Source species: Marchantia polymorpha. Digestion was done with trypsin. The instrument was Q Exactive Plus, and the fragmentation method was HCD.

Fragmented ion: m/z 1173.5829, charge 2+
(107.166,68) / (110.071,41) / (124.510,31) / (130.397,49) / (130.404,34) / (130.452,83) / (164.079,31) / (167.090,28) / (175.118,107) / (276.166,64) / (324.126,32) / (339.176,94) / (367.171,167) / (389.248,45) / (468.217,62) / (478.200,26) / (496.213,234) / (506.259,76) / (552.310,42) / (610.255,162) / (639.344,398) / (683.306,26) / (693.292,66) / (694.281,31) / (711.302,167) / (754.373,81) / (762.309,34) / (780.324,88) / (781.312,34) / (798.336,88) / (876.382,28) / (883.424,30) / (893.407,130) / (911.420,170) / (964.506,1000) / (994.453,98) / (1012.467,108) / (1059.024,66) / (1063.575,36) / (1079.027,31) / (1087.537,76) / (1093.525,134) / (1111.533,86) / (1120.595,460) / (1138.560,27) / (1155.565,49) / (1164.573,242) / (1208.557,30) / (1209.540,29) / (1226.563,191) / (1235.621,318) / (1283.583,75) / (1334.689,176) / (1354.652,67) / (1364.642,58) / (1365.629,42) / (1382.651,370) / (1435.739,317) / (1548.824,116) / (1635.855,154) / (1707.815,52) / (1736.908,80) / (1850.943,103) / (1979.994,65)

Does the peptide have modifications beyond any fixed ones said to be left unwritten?
No modifications to list.

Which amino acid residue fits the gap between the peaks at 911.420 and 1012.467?
With a residue mass of 101.048, threonine (T) matches the gap of 101.047.

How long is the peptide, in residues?
It contains 22 residues.

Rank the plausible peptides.
1. ATGHENTSLTVDGVPIDSYITR (confident)

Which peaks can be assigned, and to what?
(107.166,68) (none) / (110.071,41) (immonium H) / (124.510,31) (none) / (130.397,49) (none) / (130.404,34) (none) / (130.452,83) (none) / (164.079,31) (none) / (167.090,28) (none) / (175.118,107) (y1) / (276.166,64) (y2) / (324.126,32) (internal-GHE) / (339.176,94) (a4) / (367.171,167) (b4) / (389.248,45) (y3) / (468.217,62) (a5) / (478.200,26) (b5-H2O) / (496.213,234) (b5) / (506.259,76) (none) / (552.310,42) (y4) / (610.255,162) (b6) / (639.344,398) (y5) / (683.306,26) (a7) / (693.292,66) (b7-H2O) / (694.281,31) (b7-NH3) / (711.302,167) (b7) / (754.373,81) (y6) / (762.309,34) (none) / (780.324,88) (b8-H2O) / (781.312,34) (b8-NH3) / (798.336,88) (b8) / (876.382,28) (none) / (883.424,30) (a9) / (893.407,130) (b9-H2O) / (911.420,170) (b9) / (964.506,1000) (y8) / (994.453,98) (b10-H2O) / (1012.467,108) (b10) / (1059.024,66) (y19++) / (1063.575,36) (y9) / (1079.027,31) (y20-NH3++) / (1087.537,76) (y20++) / (1093.525,134) (b11-H2O) / (1111.533,86) (b11) / (1120.595,460) (y10) / (1138.560,27) (none) / (1155.565,49) (none) / (1164.573,242) (parent-H2O++) / (1208.557,30) (b12-H2O) / (1209.540,29) (b12-NH3) / (1226.563,191) (b12) / (1235.621,318) (y11) / (1283.583,75) (b13) / (1334.689,176) (y12) / (1354.652,67) (a14) / (1364.642,58) (b14-H2O) / (1365.629,42) (b14-NH3) / (1382.651,370) (b14) / (1435.739,317) (y13) / (1548.824,116) (y14) / (1635.855,154) (y15) / (1707.815,52) (b17) / (1736.908,80) (y16) / (1850.943,103) (y17) / (1979.994,65) (y18)